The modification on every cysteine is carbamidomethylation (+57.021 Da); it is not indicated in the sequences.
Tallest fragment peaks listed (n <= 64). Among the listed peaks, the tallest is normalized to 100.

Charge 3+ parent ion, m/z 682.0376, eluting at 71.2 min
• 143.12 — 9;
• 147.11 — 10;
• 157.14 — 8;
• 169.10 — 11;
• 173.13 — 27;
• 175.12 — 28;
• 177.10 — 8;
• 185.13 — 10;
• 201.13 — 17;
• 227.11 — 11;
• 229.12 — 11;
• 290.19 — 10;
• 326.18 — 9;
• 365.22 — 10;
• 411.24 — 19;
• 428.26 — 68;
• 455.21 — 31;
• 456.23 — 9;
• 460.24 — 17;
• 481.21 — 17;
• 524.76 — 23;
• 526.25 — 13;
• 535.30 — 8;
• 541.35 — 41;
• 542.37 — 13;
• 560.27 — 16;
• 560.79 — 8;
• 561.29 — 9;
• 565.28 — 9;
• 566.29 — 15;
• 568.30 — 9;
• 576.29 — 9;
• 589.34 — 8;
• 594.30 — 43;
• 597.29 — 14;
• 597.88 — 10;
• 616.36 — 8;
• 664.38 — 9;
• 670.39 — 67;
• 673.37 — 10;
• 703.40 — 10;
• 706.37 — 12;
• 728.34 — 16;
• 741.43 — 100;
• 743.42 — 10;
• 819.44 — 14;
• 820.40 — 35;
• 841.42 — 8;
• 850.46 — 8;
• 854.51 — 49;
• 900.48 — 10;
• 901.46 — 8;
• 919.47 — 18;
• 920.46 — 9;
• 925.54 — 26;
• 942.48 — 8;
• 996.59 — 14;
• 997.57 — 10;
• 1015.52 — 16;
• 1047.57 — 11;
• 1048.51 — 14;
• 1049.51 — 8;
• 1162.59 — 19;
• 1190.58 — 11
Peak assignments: 157.14 internal AL-CO | 175.12 y1 | 185.13 internal AL | 201.13 internal EV-CO | 229.12 internal EV | 411.24 y4-NH3 | 428.26 y4 | 455.21 internal PEVE | 481.21 b4 | 541.35 y5 | 576.29 b5-H2O | 594.30 b5 | 597.29 internal PEVEAA | 670.39 y6 | 741.43 y7 | 820.40 b7 | 854.51 y8 | 901.46 b8-H2O | 919.47 b8 | 925.54 y9 | 996.59 y10 | 1048.51 b9 | 1162.59 a11 | 1190.58 b11
Sequences that fit:
#1 FSM[+15.9949]VLPEVEAALAEIPGVR	almost certain
PTMs: oxidation on M3 | Mass error: +9.7 ppm | Backbone bonds with an ion: 12 of 18 | Protein: Isochorismatase domain-containing protein 1 (ISOC1, Q96CN7) | Species: Homo sapiens

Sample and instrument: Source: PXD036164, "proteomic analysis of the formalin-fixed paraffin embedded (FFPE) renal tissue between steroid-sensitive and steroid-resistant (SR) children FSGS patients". Sample: Homo sapiens. Protease: trypsin. Run on Q Exactive HF, fragmented with HCD.